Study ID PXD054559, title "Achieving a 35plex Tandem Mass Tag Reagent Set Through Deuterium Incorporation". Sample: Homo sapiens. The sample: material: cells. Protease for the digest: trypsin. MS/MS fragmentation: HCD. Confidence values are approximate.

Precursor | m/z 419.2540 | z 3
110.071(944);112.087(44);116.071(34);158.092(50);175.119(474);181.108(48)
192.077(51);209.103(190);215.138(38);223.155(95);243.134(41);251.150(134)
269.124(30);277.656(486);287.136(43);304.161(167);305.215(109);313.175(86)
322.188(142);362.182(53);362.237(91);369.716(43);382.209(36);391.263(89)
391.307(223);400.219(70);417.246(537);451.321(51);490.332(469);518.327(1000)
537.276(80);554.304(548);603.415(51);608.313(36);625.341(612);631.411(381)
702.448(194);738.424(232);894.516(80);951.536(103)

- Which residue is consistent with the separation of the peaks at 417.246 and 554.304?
  Observed difference: 137.058. Matching residue: histidine (H). Residue mass: 137.059.

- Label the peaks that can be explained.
  110.071 imm. H, 112.087 imm. R-NH3, 158.092 y(1)-NH3, 175.119 y(1), 181.108 internal AH-CO, 209.103 internal AH, 215.138 internal LE-CO, 223.155 internal HL-CO, 243.134 internal LE, 251.150 internal HL, 277.656 y(4)++, 287.136 y(2)-NH3, 304.161 y(2), 305.215 intact tag, 313.175 y(5)++, 322.188 internal LAH, 362.237 b(1), 369.716 y(6)++, 391.263 a(2), 400.219 y(3)-NH3, 417.246 y(3), 490.332 a(3), 518.327 b(3), 537.276 y(4)-NH3, 554.304 y(4), 603.415 a(4), 608.313 y(5)-NH3, 625.341 y(5), 631.411 b(4), 702.448 b(5), 738.424 y(6), 894.516 y(8)

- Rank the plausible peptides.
  [TMTpro]-GGVLAHLER
Match confidence: 0.99